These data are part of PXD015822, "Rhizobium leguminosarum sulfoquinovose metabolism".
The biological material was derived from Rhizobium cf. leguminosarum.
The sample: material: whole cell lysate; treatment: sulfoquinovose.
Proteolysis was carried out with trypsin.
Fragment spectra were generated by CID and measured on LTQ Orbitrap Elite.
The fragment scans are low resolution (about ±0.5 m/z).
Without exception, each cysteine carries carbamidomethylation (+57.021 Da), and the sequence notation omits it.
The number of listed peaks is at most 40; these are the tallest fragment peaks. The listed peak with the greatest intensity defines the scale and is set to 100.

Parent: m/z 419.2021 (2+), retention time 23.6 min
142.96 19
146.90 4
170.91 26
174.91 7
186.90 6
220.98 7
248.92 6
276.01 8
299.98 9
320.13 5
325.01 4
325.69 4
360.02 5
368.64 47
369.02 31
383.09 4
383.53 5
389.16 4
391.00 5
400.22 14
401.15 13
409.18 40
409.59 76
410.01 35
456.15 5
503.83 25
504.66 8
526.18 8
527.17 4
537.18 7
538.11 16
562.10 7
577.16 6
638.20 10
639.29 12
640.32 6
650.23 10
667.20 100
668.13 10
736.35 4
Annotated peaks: y1 +K (146.90); y2 +E (276.01); y3 +D (391.00); y4 +F (538.11); y5 +E (667.20); y6(2+) +V (383.53); b2 +AV (170.91); b3 +E (299.98); b5 +FD (562.10); y5-NH3 (650.23); a2 (142.96); y5 iso1 (668.13)
Peptide candidates:
1) AVEFDEK (very strong)
PTMs: none | Elemental formula: C37H56N8O14 | Explained intensity: 35% | Bonds covered: 6 of 6 | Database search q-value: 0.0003 | Observed mass: 836.390 Da